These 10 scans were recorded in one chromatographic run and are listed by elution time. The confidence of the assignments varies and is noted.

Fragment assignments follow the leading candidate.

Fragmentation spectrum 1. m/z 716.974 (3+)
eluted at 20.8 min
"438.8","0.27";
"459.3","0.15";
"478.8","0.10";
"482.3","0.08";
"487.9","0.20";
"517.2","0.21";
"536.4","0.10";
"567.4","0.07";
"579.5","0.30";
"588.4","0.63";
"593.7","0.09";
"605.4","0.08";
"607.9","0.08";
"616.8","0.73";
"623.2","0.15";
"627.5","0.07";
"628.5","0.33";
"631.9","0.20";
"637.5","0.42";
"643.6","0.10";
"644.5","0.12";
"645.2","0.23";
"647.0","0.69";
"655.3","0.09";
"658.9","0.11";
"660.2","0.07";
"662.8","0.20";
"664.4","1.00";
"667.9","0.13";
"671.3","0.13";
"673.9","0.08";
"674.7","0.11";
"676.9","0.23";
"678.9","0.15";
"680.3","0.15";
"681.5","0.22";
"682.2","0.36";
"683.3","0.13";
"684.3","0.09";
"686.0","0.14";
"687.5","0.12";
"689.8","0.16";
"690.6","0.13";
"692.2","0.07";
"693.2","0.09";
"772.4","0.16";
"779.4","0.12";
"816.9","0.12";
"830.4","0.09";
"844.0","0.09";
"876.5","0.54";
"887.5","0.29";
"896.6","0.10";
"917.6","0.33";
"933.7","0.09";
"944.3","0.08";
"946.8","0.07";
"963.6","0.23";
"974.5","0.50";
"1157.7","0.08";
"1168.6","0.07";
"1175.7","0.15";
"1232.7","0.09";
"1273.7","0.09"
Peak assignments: y11^2 = 588.4 | y8 = 876.5 | b9 = 974.5 | b12^2 = 637.5 | b12-H2O^2 = 628.5 | y11-H2O^2 = 579.5 | b8 = 887.5 | y8^2 = 438.8 | y9 = 963.6 | b13-H2O^2 = 676.9 | b4 = 517.2 | y12^2 = 631.9 | b9^2 = 487.9 | b7 = 772.4 | y11 = 1175.7 | b13^2 = 686.0 | y16^2 = 816.9 | y7 = 779.4 | b17^2 = 896.6 | b10^2 = 536.4 | b16-H2O^2 = 844.0 | b12 = 1273.7 | y5 = 605.4 | y9^2 = 482.3 | y6 = 692.2 | b11-H2O = 1168.6
Assignment: [Carbamidomethyl]-SRSEPSADSPDSPSSC[Carbamidomethyl]SPNK
Probability: 45%
Not ruled out: SRSE[Carbamidomethyl]PSADSPDSPSSC[Carbamidomethyl]SPNK, probability 25%

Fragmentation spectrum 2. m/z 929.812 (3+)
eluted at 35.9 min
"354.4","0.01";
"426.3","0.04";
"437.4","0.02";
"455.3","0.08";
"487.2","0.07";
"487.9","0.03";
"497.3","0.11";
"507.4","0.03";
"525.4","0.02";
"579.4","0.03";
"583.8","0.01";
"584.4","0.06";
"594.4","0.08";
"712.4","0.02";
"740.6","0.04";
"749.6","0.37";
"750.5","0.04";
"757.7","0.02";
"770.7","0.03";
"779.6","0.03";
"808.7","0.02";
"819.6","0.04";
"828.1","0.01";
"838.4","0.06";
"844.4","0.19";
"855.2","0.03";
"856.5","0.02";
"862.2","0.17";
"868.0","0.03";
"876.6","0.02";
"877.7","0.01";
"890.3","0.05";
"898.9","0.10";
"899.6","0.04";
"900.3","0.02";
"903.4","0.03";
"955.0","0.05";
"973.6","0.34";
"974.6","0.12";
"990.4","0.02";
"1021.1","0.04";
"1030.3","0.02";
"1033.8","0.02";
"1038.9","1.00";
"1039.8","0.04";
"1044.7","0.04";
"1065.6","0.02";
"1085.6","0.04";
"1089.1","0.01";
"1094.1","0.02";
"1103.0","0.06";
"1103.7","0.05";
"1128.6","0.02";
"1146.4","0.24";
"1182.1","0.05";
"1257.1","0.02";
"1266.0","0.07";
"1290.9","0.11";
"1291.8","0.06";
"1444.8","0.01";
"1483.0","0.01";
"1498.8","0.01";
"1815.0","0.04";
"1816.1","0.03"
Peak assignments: y22^2 = 1038.9 | y16^2 = 749.6 | y10 = 973.6 | y24^2 or b25^2 = 1146.4 | y27^3 = 844.4 | y18^2 = 862.2 | y10 13C = 974.6 | b6 or y5 = 497.3 | b14 = 1290.9 | b20-H2O^2 = 898.9 | y6 = 594.4 | y27^2 = 1266.0 | b14 13C = 1291.8 | b7 = 584.4 | b20 = 1815.0 | y8 = 819.6 | y16-H2O^2 = 740.6 | y11 = 1044.7 | b20 13C = 1816.1 | y28^3 = 868.0 | y12-NH3 = 1128.6 | b12 = 1065.6 | b8 = 712.4 | b16 = 1444.8
Assignment: [Formyl]-GTAPAASQPAGKPQPGPTTAPGPQPAGPPR
Probability: 75%
Not ruled out: GT[Formyl]APAASQPAGKPQPGPTTAPGPQPAGPPR, probability 5%

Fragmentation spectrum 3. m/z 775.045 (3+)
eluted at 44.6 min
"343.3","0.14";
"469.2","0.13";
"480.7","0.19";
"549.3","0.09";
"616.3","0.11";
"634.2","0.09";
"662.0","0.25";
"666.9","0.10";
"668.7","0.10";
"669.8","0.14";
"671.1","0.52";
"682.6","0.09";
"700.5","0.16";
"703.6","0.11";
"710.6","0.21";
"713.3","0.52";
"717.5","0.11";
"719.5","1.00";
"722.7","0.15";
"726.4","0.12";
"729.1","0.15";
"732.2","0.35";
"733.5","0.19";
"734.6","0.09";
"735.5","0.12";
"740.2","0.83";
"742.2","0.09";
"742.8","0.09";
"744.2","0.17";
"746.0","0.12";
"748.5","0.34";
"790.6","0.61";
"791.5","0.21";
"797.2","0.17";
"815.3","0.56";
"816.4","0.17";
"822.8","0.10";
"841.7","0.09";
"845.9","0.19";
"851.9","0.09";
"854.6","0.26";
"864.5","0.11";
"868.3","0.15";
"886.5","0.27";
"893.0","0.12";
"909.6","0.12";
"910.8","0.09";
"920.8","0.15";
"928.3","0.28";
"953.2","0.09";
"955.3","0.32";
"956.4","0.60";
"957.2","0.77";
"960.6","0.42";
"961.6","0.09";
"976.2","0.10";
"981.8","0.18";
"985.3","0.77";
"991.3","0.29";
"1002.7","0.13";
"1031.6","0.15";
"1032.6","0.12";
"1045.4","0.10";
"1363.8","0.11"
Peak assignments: y14^2 = 719.5 | y20^2 = 985.3 | y16^2 = 790.6 | y19^2 = 956.4 | b9 = 815.3 | y22^3 = 713.3 | y13^2 = 671.1 | y9 = 960.6 | y23^3 = 732.2 | b20^2 = 955.3 | b21^2 = 991.3 | y18^2 = 928.3 | b10 = 886.5 | y17^2 = 854.6 | b8 = 744.2 | b9 13C = 816.4 | y7 = 700.5 | y10 = 1031.6 | y3 = 343.3 | b6 = 469.2 | y10 13C = 1032.6 | b7 = 616.3 | b15 = 1363.8 | y9 13C = 961.6 | b15^2 = 682.6
Assignment: [Formyl]-TGPAGGFQAAPHTAAPYSQAAPAR
Probability: 80%

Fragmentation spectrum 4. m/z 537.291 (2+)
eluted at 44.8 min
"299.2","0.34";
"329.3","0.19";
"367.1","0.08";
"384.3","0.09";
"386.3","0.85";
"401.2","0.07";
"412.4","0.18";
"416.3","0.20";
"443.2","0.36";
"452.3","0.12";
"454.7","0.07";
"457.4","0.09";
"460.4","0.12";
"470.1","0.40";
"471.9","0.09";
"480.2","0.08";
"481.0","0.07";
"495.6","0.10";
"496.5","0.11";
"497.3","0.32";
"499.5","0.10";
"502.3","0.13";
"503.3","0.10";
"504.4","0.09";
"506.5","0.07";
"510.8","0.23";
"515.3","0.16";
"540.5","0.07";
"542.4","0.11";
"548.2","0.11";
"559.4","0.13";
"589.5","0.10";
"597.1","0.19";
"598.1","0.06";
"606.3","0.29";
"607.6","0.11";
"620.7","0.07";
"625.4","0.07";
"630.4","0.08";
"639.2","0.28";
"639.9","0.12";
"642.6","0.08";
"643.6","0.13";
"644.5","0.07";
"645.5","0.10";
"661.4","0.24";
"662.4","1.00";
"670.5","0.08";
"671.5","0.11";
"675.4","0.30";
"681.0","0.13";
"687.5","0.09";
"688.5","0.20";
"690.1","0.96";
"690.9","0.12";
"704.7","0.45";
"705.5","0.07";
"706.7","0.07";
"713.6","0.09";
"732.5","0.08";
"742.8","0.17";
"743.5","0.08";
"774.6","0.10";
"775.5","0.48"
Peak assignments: y6 = 662.4 | y4 = 386.3 | y7 = 775.5 | b3 = 299.2 | b6 = 688.5 | y3 = 329.3 | b4 = 412.4 | y5 = 515.3 | b5 = 559.4 | y8^2 = 452.3 | a4 = 384.3 | b6-H2O = 670.5
Assignment: LGQLFQ[Deamidated]GPGR
Probability: 50%
Not ruled out: IGQLFQ[Deamidated]GPGR, probability 50%

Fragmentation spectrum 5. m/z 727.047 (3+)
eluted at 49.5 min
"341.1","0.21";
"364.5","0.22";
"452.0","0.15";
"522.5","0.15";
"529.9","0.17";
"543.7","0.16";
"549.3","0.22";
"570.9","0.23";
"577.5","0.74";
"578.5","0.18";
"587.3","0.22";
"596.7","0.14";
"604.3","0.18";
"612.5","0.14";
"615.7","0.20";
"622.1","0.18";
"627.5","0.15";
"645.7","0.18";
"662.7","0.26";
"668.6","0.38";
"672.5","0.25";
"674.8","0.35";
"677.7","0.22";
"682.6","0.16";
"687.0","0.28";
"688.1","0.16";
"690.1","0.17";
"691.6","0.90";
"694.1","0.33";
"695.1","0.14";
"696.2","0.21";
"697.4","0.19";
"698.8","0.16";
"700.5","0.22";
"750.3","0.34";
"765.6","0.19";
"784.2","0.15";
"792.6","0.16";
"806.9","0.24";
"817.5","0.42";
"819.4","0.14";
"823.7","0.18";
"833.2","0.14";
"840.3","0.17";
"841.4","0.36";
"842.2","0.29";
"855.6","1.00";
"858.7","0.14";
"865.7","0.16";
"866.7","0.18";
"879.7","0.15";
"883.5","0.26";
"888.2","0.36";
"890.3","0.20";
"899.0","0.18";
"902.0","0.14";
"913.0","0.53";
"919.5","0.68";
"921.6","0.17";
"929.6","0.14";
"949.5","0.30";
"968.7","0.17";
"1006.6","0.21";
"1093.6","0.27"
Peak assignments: y16^2 = 855.6 | y9 = 919.5 | y17^2 = 913.0 | y14^2 = 750.3 | b8 = 949.5 | y11 = 1093.6 | y13^2 = 672.5 | y15^2 or b15-H2O^2 = 806.9 | y5 = 549.3 | b10^2 = 587.3 | y10 = 1006.6 | b16^2 = 866.7 | b9^2 = 543.7
Assignment: EPQDPLK[Formyl]LHSSPVSSTLTSK
Probability: 55%
Not ruled out: [Formyl]-EPQDPLKLHSSPVSSTLTSK, probability 30%

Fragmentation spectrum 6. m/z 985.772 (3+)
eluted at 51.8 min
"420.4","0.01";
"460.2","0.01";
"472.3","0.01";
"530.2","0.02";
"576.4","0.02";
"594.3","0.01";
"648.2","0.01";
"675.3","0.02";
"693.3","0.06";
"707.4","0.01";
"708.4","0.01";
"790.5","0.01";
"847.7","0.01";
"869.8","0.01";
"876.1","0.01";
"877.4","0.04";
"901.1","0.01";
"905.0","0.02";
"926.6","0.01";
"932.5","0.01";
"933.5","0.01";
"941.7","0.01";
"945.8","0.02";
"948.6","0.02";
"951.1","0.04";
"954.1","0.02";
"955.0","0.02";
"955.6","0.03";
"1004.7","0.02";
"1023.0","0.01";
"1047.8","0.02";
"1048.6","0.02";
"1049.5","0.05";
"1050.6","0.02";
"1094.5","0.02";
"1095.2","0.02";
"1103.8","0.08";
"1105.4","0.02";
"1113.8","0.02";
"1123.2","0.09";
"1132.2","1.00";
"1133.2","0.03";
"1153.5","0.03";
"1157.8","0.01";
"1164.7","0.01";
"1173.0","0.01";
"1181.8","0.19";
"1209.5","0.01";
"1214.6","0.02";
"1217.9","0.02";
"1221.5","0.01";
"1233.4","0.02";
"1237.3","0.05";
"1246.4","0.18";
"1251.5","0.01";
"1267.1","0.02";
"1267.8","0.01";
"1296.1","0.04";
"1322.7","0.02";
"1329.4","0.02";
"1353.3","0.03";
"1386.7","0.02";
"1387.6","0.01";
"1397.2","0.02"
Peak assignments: y22^2 = 1132.2 | y23^2 = 1181.8 | y24^2 = 1246.4 | y22-H2O^2 = 1123.2 | b6 = 693.3 | y10 = 1049.5 | y8 = 877.4 | y25^2 = 1296.1 | y26^2 = 1353.3 | b23-H2O^2 = 1153.5 | y19^2 = 1004.7 | b9 = 948.6 | b6-H2O = 675.3 | y18^2 = 955.0 | y10 13C = 1050.6
Assignment: YSDVEVPASVTGH[Carbamidomethyl]SFASDGDSGTC[Carbamidomethyl]SPLR
Probability: 60%

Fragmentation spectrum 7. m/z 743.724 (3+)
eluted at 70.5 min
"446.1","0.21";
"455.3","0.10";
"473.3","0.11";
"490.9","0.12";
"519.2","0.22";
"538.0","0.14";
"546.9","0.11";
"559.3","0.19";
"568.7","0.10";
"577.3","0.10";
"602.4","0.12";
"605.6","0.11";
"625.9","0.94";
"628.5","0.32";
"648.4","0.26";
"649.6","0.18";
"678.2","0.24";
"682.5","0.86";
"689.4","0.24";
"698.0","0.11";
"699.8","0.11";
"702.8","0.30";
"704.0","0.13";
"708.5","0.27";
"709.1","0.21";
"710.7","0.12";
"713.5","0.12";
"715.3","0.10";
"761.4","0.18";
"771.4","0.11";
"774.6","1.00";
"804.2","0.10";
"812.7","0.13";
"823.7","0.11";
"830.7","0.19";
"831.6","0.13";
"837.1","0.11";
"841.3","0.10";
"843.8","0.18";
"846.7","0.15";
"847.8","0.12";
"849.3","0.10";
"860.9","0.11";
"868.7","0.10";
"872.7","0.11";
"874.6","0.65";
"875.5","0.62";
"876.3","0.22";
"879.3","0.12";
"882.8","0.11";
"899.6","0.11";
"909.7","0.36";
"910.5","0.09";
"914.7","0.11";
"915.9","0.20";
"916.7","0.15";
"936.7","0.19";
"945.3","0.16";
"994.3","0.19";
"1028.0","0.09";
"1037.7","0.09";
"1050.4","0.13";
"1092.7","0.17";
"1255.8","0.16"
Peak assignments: y8 = 875.5 | b11^2 = 628.5 | y6 = 689.4 | b12^2 = 678.2 | y8 13C = 876.3 | b10 = 1092.7 | b11 = 1255.8 | b10-H2O^2 = 538.0 | y5 = 602.4 | b10^2 = 546.9 | y4 = 473.3 | b17^2 = 914.7
Assignment: VVNGPEILNK[Formyl]YVGESEANIR
Probability: 75%
Not ruled out: [Formyl]-VVNGPEILNKYVGESEANIR, probability 10%

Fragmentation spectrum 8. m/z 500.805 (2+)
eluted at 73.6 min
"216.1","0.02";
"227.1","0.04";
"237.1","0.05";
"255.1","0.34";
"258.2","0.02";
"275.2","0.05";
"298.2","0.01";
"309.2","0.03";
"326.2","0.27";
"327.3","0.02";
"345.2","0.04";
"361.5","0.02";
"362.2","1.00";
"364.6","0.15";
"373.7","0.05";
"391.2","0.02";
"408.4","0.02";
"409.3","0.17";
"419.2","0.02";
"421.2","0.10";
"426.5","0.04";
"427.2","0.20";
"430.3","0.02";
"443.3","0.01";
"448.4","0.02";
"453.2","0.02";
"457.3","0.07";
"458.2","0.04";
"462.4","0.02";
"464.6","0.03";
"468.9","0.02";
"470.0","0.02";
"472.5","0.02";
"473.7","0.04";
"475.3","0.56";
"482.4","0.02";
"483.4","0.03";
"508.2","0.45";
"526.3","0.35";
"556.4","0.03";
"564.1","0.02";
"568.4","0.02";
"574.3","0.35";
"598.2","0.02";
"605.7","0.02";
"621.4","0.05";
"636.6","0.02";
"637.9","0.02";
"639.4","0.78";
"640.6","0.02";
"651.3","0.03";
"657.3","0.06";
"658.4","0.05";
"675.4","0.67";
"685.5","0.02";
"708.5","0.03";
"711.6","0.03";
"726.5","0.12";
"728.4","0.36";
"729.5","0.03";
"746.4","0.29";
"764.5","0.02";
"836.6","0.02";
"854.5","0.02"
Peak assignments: y3 = 362.2 | b6 = 639.4 | y6 = 675.4 | y4 = 475.3 | b5-H2O = 508.2 | b5 = 526.3 | y5 = 574.3 | b2 = 255.1 | y7 = 746.4 | b3 = 326.2 | b4 = 427.2 | b4-H2O = 409.3 | y7-H2O^2 = 364.6 | b7 = 726.5 | y8-H2O^2 = 421.2 | y4-H2O = 457.3 | y6-H2O = 657.3 | y2 = 275.2 | b6-H2O = 621.4 | y7^2 = 373.7 | b2-H2O = 237.1 | y3-NH3 = 345.2 | a2 = 227.1 | b3-NH3 = 309.2 | b7-H2O = 708.5 | y2-NH3 = 258.2 | b8 = 854.5
Assignment: [Formyl]-LLATVLSQK
Probability: 90%

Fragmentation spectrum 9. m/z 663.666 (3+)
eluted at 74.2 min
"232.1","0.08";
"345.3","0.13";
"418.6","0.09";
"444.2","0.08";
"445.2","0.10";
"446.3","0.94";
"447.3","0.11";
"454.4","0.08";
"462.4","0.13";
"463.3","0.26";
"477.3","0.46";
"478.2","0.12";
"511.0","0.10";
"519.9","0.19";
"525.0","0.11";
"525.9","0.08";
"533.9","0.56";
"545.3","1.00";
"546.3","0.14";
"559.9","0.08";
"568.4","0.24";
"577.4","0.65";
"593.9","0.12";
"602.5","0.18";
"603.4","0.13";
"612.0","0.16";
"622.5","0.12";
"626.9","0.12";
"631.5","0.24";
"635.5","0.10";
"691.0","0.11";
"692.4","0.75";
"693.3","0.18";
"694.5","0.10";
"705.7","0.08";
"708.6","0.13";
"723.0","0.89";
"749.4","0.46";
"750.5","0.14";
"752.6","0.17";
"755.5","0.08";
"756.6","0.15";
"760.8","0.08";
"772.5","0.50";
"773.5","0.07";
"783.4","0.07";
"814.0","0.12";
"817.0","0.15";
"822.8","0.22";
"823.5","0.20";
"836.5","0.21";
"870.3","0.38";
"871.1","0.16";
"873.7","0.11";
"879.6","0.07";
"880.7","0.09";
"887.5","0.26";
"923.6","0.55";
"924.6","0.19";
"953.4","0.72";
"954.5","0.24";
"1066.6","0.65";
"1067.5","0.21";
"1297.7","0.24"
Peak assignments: y5 = 545.3 | y4 = 446.3 | b14^2 = 723.0 | y6 or b7 = 692.4 | b9 = 953.4 | b10 = 1066.6 | b11^2 = 577.4 | b10^2 = 533.9 | y9 = 923.6 | b15^2 = 772.5 | b9^2 = 477.3 | y7 = 749.4 | b9 13C = 954.5 | b11-H2O^2 = 568.4 | y12 or b13 = 1297.7 | b10 13C = 1067.5 | y8 = 836.5 | y9 13C = 924.6 | b12-H2O^2 = 612.0 | y5 13C = 546.3 | y7 13C = 750.5 | y3 = 345.3 | y9^2 = 462.4 | b16-H2O^2 = 814.0 | y4 13C = 447.3 | b10-H2O^2 = 525.0 | y16^2 = 880.7 | y2 = 232.1 | b17^2 = 879.6
Assignment: [Formyl]-SGGPDLHNFISSGFVTLGR
Probability: 50%
Not ruled out: S[Formyl]GGPDLHNFISSGFVTLGR, probability 15%

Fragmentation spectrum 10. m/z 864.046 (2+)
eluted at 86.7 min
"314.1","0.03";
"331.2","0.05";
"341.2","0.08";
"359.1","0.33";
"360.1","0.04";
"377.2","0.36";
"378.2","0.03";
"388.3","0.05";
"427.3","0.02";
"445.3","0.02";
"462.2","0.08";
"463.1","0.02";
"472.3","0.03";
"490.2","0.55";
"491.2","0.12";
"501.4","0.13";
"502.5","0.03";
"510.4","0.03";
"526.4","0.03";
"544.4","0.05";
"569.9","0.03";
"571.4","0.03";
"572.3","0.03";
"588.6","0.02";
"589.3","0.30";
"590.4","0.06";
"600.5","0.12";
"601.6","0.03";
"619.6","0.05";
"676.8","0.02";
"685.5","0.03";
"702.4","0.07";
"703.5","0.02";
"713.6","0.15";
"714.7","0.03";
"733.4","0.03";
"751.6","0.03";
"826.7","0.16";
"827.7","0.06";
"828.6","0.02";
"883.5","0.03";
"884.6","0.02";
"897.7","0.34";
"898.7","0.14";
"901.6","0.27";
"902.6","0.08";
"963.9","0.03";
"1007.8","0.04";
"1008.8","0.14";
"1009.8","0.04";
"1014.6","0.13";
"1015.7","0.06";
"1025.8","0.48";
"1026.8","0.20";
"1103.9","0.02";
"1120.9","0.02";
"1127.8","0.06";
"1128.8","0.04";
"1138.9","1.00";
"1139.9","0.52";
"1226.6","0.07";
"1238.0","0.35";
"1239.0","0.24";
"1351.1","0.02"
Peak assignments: y10 = 1138.9 | b4 = 490.2 | y10 13C = 1139.9 | y9 = 1025.8 | b3 = 377.2 | y11 = 1238.0 | y8 = 897.7 | b3-H2O = 359.1 | b5 = 589.3 | b8 = 901.6 | y11 13C = 1239.0 | y9 13C = 1026.8 | y7 = 826.7 | y6 = 713.6 | y8 13C = 898.7 | y9-NH3 = 1008.8 | b9 = 1014.6 | y4 = 501.4 | y5 = 600.5 | b4 13C = 491.2 | b8 13C = 902.6 | a4 = 462.2 | b11 = 1226.6 | b6 = 702.4 | b5 13C = 590.4 | b10 = 1127.8 | y7 13C = 827.7 | b9 13C = 1015.7 | y3 = 388.3 | y11^2 = 619.6 | b10 13C = 1128.8 | y9-NH3 13C = 1009.8 | y6 13C = 714.7 | b3 13C = 378.2 | y10^2 = 569.9 | y4 13C = 502.5 | b5-NH3 = 572.3 | b5-H2O = 571.4 | b6-NH3 = 685.5 | b8-H2O = 883.5 | b4-H2O = 472.3 | y5 13C = 601.6 | b6 13C = 703.5
Assignment: [Formyl]-FSNLVLQALLVLLKK
Probability: 80%
Not ruled out: FS[Formyl]NLVLQALLVLLKK, probability 5%

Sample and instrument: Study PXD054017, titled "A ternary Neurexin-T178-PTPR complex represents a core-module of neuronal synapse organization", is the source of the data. Species in the dataset: Mus musculus and Rattus norvegicus. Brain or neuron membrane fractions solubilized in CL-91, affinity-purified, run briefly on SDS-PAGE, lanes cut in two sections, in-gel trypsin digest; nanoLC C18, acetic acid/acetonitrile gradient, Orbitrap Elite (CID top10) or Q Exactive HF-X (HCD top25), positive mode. Experimental condition: material: brain membrane fraction; treatment: affinity purification with anti-RTN4R; method: Orbitrap Elite, CID top10. The protease used was trypsin. MS2 resolution: low (0.5 m/z tolerance).